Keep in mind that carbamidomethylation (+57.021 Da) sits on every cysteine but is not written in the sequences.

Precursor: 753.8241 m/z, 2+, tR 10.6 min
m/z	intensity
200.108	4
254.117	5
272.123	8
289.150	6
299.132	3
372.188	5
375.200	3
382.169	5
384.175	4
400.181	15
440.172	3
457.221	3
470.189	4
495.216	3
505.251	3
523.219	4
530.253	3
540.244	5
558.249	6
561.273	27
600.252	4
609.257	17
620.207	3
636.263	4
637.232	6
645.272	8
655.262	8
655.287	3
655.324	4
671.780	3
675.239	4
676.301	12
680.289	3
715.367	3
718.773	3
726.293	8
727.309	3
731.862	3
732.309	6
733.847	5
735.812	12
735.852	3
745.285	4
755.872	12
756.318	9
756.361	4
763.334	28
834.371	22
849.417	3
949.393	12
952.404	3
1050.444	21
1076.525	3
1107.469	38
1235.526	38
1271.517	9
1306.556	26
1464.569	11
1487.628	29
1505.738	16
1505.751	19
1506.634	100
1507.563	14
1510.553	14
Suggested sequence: EAAQGTDASDWEAR - 99%
Mods: none; Elemental formula: C61H91N19O26; Calculated monoisotopic mass: 1505.6383 Da; Order not fixed by the main ion series: E1-A2, E12-R14
Annotated peaks: 272.123 (b3), 372.188 (a4), 375.200 (y3), 382.169 (b4-H2O), 400.181 (b4), 440.172 (b5-NH3), 530.253 (a6), 540.244 (b6-H2O), 558.249 (b6), 561.273 (y4), 609.257 (y11-H2O(2+)), 645.272 (y12-NH3(2+)), 655.262 (b7-H2O), 676.301 (y5), 680.289 (y13-H2O(2+)), 763.334 (y6), 834.371 (y7), 949.393 (y8), 1050.444 (y9), 1107.469 (y10), 1235.526 (y11), 1306.556 (y12), 1506.634 (prec)

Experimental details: The sample is from Akkermansia muciniphila ATCC BAA-835. Conditions of this sample: strain: ATCC BAA-835; treatment: monoculture; medium: BHI base medium; material: cell pellet; time: 24 h. Proteins were proteolysed with trypsin. Measurements were performed with timsTOF Pro as the instrument.